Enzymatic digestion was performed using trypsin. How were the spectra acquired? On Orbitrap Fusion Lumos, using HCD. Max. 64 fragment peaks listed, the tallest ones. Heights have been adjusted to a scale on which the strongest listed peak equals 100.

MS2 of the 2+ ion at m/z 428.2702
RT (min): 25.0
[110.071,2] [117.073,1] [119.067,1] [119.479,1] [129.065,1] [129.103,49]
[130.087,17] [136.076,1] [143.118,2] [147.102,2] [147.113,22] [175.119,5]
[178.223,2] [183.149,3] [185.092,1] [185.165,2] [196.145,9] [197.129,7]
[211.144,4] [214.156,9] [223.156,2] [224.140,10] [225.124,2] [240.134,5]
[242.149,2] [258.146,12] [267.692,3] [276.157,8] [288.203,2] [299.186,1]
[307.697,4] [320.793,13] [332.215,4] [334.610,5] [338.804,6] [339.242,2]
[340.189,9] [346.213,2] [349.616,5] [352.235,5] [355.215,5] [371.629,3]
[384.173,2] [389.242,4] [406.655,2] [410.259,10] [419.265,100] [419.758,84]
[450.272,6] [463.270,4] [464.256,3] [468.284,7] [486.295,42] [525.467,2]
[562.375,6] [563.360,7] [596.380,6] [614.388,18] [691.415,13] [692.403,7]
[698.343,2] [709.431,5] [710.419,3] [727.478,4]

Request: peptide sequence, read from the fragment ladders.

For the precursor at m/z 428.2702 in charge state 2+, the neutral mass is 854.526 Da.

y series, read from the C-terminus, starting from water plus a proton (19.018):
y1 147.113: +128.095 = K
y2 276.157: +129.044 = E
y3 389.242: +113.085 = L/I
y4 486.295: +97.053 = P
y5 614.388: +128.093 = K
y6 727.478: +113.090 = L/I
From the final y ion to the whole peptide (MH+): 128.06 = Q

For the b series, read from the N-terminus and start from a proton (1.007):
b2 242.149: +241.142 = a gap consistent with L/I + Q
b 709.431: +467.282 = a stretch of undetermined residues
MH+ - H2O - last b ion: 128.09 = K

The spectrum matches QLKPLEK, whose calculated mass is 854.523 Da. Telling L from I takes more than these masses.

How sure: high
What each peak is:
m/z 147.113: y1
m/z 276.157: y2
m/z 389.242: y3
m/z 486.295: y4
m/z 614.388: y5
m/z 307.697: y5^2
m/z 727.478: y6
m/z 242.149: b2
m/z 709.431: b6
m/z 355.215: b6^2
m/z 129.103: y1-H2O
m/z 130.087: y1-NH3
m/z 258.146: y2-H2O
m/z 468.284: y4-H2O
m/z 596.380: y5-H2O
m/z 299.186: y5-NH3^2
m/z 224.140: b2-H2O
m/z 225.124: b2-NH3
m/z 352.235: b3-H2O
m/z 450.272: b4-NH3
m/z 562.375: b5-H2O
m/z 563.360: b5-NH3
m/z 691.415: b6-H2O
m/z 692.403: b6-NH3
m/z 346.213: b6-H2O^2
m/z 214.156: a2
m/z 419.265: p-H2O^2
m/z 419.758: p-NH3^2
m/z 183.149: internal PL-CO
m/z 211.144: internal PL
m/z 339.242: internal LKP
m/z 340.189: internal PLE